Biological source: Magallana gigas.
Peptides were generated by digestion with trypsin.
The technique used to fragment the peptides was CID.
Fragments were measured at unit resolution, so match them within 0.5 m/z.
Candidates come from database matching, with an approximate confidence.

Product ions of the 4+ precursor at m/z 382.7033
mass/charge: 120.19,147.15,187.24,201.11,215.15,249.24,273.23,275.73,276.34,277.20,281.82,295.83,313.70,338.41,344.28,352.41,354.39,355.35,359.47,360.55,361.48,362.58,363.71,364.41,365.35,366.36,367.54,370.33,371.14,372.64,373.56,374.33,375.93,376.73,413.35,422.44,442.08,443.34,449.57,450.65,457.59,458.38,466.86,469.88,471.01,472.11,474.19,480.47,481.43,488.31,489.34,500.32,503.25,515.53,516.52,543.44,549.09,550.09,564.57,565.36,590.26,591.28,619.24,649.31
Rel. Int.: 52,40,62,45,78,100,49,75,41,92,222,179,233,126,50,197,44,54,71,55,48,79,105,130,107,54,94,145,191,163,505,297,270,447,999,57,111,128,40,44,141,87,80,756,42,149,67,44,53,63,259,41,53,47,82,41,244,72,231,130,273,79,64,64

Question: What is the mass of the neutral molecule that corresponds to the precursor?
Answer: 1526.784 Da = 4 × (m/z − 1.00728).

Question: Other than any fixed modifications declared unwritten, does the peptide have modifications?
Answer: Nope.

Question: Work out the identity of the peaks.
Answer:
147.15 y1 +K
249.24 y4^2 +VHN
363.71 y6^2 +ND
413.35 y7^2 +V
469.88 y8^2 +I
313.70 y8^3
543.44 y9^2 +F
472.11 y12^3 +KEA
443.34 b4
590.26 b5 +F
295.83 b5^2
352.41 b6^2 +I
516.52 b9^2 +VND
344.28 a3
120.19 F immonium
591.28 b5+i

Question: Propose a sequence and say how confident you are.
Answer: NKEAFIVNDVHNK (almost certain)